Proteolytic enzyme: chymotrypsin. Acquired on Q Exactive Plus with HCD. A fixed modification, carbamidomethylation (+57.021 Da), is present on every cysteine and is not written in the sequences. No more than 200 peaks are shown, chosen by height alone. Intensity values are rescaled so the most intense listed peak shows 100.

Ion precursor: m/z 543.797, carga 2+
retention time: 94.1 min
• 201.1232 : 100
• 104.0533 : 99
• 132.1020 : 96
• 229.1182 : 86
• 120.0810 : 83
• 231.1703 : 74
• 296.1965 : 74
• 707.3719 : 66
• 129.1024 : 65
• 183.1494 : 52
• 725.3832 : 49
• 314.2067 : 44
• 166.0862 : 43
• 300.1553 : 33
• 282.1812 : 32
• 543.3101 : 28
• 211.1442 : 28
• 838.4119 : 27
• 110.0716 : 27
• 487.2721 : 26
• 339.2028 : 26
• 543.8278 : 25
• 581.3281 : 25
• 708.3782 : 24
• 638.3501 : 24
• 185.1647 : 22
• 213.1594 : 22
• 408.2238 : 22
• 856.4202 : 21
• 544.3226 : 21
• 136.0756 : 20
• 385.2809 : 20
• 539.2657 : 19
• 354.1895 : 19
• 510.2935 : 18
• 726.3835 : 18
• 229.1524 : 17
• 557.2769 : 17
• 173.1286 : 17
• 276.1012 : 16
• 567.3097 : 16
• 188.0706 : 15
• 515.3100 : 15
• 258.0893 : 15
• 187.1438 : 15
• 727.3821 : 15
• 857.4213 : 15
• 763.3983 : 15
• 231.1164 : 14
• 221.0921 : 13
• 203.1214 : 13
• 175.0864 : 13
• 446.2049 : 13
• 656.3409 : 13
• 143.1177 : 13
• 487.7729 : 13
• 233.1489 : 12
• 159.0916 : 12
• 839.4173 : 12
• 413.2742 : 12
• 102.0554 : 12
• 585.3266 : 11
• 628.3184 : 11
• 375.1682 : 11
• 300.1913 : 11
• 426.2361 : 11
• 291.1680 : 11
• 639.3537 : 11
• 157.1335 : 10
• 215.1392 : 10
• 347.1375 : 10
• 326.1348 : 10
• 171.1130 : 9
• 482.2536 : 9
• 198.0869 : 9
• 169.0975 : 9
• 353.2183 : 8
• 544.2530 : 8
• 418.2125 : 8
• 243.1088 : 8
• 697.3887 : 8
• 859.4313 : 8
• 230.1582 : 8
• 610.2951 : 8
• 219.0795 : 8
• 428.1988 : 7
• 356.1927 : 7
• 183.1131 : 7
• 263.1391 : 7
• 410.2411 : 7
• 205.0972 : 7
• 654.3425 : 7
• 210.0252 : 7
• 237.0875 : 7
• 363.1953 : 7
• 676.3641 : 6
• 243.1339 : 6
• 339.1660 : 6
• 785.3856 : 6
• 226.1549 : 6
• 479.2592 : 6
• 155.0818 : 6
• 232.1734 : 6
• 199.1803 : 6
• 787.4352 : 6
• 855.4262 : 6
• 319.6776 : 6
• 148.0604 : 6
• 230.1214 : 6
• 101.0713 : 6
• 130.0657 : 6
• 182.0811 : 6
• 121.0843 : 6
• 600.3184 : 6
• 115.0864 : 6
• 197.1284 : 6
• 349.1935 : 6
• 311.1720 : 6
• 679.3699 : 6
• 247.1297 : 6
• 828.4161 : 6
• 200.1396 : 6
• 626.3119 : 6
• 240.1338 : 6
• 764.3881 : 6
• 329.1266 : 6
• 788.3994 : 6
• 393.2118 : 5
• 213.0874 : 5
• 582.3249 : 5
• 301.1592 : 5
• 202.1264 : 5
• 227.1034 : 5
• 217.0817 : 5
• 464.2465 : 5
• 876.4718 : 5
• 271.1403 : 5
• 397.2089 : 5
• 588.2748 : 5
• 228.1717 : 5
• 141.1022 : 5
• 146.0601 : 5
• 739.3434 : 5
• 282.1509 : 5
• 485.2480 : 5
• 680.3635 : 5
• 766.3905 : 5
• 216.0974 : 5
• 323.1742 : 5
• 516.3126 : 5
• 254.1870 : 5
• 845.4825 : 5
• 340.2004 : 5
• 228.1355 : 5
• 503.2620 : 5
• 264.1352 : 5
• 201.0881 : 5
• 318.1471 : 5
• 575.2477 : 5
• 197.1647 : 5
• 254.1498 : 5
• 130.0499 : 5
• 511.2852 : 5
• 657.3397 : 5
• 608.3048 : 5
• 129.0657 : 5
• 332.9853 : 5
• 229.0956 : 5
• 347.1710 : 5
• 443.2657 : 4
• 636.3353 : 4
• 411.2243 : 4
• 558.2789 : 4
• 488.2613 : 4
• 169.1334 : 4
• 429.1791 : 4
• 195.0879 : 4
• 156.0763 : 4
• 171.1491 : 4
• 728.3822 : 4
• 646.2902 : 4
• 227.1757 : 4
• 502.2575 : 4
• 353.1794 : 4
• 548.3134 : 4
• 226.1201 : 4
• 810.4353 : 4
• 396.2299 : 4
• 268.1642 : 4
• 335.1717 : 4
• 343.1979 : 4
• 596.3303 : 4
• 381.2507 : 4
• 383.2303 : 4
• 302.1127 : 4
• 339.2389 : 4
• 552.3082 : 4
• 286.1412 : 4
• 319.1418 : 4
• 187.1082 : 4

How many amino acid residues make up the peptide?
It contains 11 residues.

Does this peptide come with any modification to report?
No, there is none to report.

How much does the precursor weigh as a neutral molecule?
Computed: 1085.579 Da. Method: (m/z − 1.00728) × 2.

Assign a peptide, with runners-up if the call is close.
1. VEAPIAGSMVL [0.99]

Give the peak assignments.
- 102.0554: imm. E
- 104.0533: imm. M
- 132.1020: y1+
- 198.0869: internal-AGS-H2O
- 201.1232: a2+
- 202.1264: a2+ isotope
- 213.1594: y2-H2O+
- 216.0974: internal-AGS
- 229.1182: b2+
- 230.1214: b2+ isotope
- 231.1703: y2+
- 232.1734: y2+ isotope
- 258.0893: internal-GSM-H2O
- 276.1012: internal-GSM
- 282.1812: internal-API
- 300.1553: b3+
- 301.1592: b3+ isotope
- 318.1471: internal-SMV
- 339.2028: internal-PIAG
- 347.1375: internal-AGSM
- 353.2183: internal-APIA
- 375.1682: internal-GSMV
- 397.2089: b4+
- 411.2243: internal-EAPI
- 426.2361: internal-PIAGS
- 510.2935: b5+
- 557.2769: internal-PIAGSM
- 558.2789: internal-PIAGSM isotope
- 581.3281: b6+
- 638.3501: b7+
- 639.3537: b7+ isotope
- 697.3887: a8+
- 707.3719: b8-H2O+
- 708.3782: b8-H2O+ isotope
- 725.3832: b8+
- 726.3835: b8+ isotope
- 727.3821: b8+ 2nd isotope
- 728.3822: b8+ 3rd isotope
- 787.4352: y8+
- 838.4119: b9-H2O+
- 839.4173: b9-H2O+ isotope
- 856.4202: b9+
- 857.4213: b9+ isotope